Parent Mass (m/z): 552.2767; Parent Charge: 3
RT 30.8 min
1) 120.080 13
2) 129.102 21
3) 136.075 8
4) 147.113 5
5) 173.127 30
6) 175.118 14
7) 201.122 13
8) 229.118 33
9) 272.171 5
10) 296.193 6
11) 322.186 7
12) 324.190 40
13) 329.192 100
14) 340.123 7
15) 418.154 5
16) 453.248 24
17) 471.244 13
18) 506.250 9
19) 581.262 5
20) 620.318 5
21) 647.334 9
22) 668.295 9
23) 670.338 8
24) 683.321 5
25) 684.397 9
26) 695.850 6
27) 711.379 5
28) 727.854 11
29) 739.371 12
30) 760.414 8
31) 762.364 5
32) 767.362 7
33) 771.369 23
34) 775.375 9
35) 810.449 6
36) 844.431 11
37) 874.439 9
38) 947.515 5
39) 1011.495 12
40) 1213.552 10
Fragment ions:
- y(1), 175.118
- y(3), 329.192
- y(7), 775.375
- y(8), 874.439
- y(9), 1011.495
- y(9)²⁺, 506.250
- y(12)²⁺, 670.338
- y(13)²⁺, 727.854
- y(14)²⁺, 771.369
- b(2), 201.122
- y(7)-CH4SO, 711.379
- y(8)-CH4SO, 810.449
- y(13)-CH4SO²⁺, 695.850
- y(14)-CH4SO²⁺, 739.371
- y(14)-H2O²⁺, 762.364
- a(2), 173.127
- int(SDTN), 418.154
Candidate: LSDTNIHVLM[Oxidation]ADPGR
Match confidence: secure, 99%
Chemical formula: C69H115N21O24S
Calculated monoisotopic mass: 1653.8145 Da
Backbone bonds with an ion: 8 of 14
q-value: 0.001
From protein: Retinol dehydrogenase 13 (dhs-24, Q9U1Y6)
Precursor neutral mass: 1653.808 Da
Order taken from the database: T4-I6, L9-D12, P13-G14

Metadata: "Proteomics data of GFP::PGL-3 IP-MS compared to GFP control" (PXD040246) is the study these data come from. The biological source of the sample is Caenorhabditis elegans. Sample details: material: embryos; treatment: heat stress (26 °C); extract: GFP-Trap immunoprecipitation. Enzyme used for proteolysis: trypsin. Mass spectrometer: Orbitrap Exploris 480. Fragmentation method: HCD.